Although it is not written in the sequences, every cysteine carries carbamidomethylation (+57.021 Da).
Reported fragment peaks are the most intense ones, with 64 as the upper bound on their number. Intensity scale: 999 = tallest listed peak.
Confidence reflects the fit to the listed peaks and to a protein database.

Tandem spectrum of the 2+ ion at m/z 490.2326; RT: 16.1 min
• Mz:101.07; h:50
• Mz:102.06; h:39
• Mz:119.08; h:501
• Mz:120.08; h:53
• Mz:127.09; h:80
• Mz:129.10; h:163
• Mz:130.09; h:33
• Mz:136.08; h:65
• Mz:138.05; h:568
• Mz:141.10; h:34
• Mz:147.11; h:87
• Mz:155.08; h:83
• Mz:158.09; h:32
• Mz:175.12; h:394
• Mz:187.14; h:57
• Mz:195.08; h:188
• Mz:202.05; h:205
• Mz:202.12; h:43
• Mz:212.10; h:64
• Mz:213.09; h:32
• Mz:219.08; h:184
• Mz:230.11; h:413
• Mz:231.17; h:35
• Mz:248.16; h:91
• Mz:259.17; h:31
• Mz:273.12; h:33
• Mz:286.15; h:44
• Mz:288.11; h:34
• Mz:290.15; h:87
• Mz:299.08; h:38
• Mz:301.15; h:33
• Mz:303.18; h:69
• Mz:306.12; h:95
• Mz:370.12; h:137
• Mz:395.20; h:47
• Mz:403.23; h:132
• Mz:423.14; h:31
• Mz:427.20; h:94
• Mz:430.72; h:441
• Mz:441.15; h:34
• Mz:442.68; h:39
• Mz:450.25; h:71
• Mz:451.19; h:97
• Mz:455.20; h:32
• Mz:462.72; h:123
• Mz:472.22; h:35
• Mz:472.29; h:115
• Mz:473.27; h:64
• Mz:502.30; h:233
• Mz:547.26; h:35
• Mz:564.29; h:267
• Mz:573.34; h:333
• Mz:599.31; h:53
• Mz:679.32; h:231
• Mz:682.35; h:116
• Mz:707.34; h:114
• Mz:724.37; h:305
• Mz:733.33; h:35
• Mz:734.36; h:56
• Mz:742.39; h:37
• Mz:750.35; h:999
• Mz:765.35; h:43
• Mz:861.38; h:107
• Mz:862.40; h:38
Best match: TQADNFQR
Assignment confidence: confident
Other possibilities: none
Theoretical neutral mass: 978.4519 Da | Intensity explained: 35% | Residues the ladder does not order: T1-Q2
Peaks accounted for:
• Mz:101.07; h:50; annotation:Imm-Q
• Mz:102.06; h:39; annotation:unknown
• Mz:119.08; h:501; annotation:unknown
• Mz:120.08; h:53; annotation:Imm-F
• Mz:127.09; h:80; annotation:unknown
• Mz:129.10; h:163; annotation:unknown
• Mz:130.09; h:33; annotation:unknown
• Mz:136.08; h:65; annotation:unknown
• Mz:138.05; h:568; annotation:unknown
• Mz:141.10; h:34; annotation:unknown
• Mz:147.11; h:87; annotation:unknown
• Mz:155.08; h:83; annotation:unknown
• Mz:158.09; h:32; annotation:y1-NH3
• Mz:175.12; h:394; annotation:y1
• Mz:187.14; h:57; annotation:unknown
• Mz:195.08; h:188; annotation:unknown
• Mz:202.05; h:205; annotation:unknown
• Mz:202.12; h:43; annotation:a2
• Mz:212.10; h:64; annotation:b2-H2O
• Mz:213.09; h:32; annotation:b2-NH3
• Mz:219.08; h:184; annotation:unknown
• Mz:230.11; h:413; annotation:b2
• Mz:231.17; h:35; annotation:unknown
• Mz:248.16; h:91; annotation:unknown
• Mz:259.17; h:31; annotation:unknown
• Mz:273.12; h:33; annotation:unknown
• Mz:286.15; h:44; annotation:y2-NH3
• Mz:288.11; h:34; annotation:unknown
• Mz:290.15; h:87; annotation:unknown
• Mz:299.08; h:38; annotation:unknown
• Mz:301.15; h:33; annotation:b3
• Mz:303.18; h:69; annotation:y2
• Mz:306.12; h:95; annotation:unknown
• Mz:370.12; h:137; annotation:unknown
• Mz:395.20; h:47; annotation:unknown
• Mz:403.23; h:132; annotation:unknown
• Mz:423.14; h:31; annotation:unknown
• Mz:427.20; h:94; annotation:unknown
• Mz:430.72; h:441; annotation:unknown
• Mz:441.15; h:34; annotation:unknown
• Mz:442.68; h:39; annotation:unknown
• Mz:450.25; h:71; annotation:y3
• Mz:451.19; h:97; annotation:unknown
• Mz:455.20; h:32; annotation:unknown
• Mz:462.72; h:123; annotation:unknown
• Mz:472.22; h:35; annotation:unknown
• Mz:472.29; h:115; annotation:unknown
• Mz:473.27; h:64; annotation:unknown
• Mz:502.30; h:233; annotation:unknown
• Mz:547.26; h:35; annotation:y4-NH3
• Mz:564.29; h:267; annotation:y4
• Mz:573.34; h:333; annotation:unknown
• Mz:599.31; h:53; annotation:unknown
• Mz:679.32; h:231; annotation:y5
• Mz:682.35; h:116; annotation:unknown
• Mz:707.34; h:114; annotation:unknown
• Mz:724.37; h:305; annotation:unknown
• Mz:733.33; h:35; annotation:y6-NH3
• Mz:734.36; h:56; annotation:unknown
• Mz:742.39; h:37; annotation:unknown
• Mz:750.35; h:999; annotation:y6
• Mz:765.35; h:43; annotation:unknown
• Mz:861.38; h:107; annotation:y7-NH3
• Mz:862.40; h:38; annotation:unknown

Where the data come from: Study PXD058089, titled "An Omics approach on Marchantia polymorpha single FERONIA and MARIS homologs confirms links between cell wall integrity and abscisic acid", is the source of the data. Source species: Marchantia polymorpha. The digestion used trypsin. Fragmentation by HCD; spectra measured on Q Exactive Plus.